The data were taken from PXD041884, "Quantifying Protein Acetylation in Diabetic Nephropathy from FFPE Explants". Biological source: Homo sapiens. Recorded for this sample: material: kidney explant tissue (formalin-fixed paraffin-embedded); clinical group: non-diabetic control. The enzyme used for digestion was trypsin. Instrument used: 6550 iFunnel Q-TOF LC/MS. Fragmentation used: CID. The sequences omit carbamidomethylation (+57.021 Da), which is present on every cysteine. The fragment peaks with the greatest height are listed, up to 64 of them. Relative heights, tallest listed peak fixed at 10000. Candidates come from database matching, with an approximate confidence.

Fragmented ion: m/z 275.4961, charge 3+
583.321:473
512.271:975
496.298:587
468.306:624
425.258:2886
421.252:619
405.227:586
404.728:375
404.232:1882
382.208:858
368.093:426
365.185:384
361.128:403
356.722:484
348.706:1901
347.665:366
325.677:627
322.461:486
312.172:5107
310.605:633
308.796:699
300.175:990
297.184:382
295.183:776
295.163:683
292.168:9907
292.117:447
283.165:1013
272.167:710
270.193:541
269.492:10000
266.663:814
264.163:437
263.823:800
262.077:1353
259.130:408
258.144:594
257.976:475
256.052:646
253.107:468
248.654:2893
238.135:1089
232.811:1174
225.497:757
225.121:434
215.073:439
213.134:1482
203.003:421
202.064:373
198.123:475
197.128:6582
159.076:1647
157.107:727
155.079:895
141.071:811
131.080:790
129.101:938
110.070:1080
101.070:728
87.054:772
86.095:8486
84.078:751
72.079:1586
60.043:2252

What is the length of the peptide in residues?
7 residues in total.

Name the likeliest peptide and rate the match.
QLSALHR
How sure: firm, 99%
Other contenders: none found

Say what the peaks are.
y2 = 312.172, y3 = 425.258, y3++ = 213.134, y4 = 496.298, y4++ = 248.654, y5 = 583.321, y5++ = 292.168, y6++ = 348.706, b6++ = 325.677, y1-H2O = 157.107, y5-H2O++ = 283.165, b2-NH3 = 225.121, b4-H2O = 382.208, a1 = 101.070, p-H2O+++ = 269.492, int. SA-CO = 131.080, int. SA = 159.076, Imm-S = 60.043, Imm-L/I = 86.095, Imm-H = 110.070

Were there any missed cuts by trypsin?
No missed sites.